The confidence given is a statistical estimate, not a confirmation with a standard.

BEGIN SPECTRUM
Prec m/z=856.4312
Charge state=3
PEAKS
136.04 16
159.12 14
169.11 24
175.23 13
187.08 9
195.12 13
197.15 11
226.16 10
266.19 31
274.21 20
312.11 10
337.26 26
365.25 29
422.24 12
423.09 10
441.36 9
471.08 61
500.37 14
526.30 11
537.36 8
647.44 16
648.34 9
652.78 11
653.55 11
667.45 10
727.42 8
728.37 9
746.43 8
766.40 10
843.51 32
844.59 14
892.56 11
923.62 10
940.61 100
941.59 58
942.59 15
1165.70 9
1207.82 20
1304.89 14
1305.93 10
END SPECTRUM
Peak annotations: -
Sequences that fit: none found
Measured neutral mass: 2566.272 Da

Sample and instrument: Species sampled: Mus musculus. Instrument of acquisition: Orbitrap Fusion Lumos. Low-resolution MS/MS; allow 0.5 m/z on fragment masses.